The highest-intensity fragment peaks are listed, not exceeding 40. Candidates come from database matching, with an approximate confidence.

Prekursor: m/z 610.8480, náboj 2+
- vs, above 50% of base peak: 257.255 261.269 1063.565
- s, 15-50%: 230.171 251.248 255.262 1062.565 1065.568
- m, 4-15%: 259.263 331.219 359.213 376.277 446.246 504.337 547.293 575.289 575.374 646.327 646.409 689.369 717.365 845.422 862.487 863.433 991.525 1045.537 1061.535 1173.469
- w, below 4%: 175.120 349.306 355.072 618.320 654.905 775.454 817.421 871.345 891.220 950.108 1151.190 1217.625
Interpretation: [TMT6plex]-ESEAAQK[TMT6plex] - 0.99
PTMs: a TMT 6/10/11-plex tag on the N-terminus and a TMT 6/10/11-plex tag on K7 | Chemical formula: C46[13C]8H91N11[15N]2O18 | Monoisotopic mass: 1219.6814 Da | Precursor mass error: +0.0 ppm | Explained intensity: 24% | From protein: ShKT domain-containing protein (MGAL_10B087934, A0A8B6BK78) | Residues: 323-329 | Taxon: Mytilus galloprovincialis | Residues whose order the peaks leave open: none
Assignments: 376.28 = y_1+ | 504.34 = y_2+ | 575.37 = y_3+ | 646.41 = y_4+ | 775.45 = y_5+ | 862.49 = y_6+ | 359.21 = b_1+ | 446.25 = b_2+ | 575.29 = b_3+ | 646.33 = b_4+ | 717.37 = b_5+ | 845.42 = b_6+ | 331.22 = a_1+ | 547.29 = a_3+ | 689.37 = a_5+ | 230.17 = whole tag

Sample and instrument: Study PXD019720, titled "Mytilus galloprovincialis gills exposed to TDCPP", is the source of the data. The sample originates from Mytilus galloprovincialis. The sample: run type: fraction series; material: gills; mixed conditions: control, solvent control (acetone) and TDCPP 10 µg/L at 7 and 28 days; extract: high pH reversed-phase peptide fraction; fraction: fraction 1. The enzyme used for digestion was trypsin. The mass spectrometer used for acquisition was LTQ Orbitrap Elite.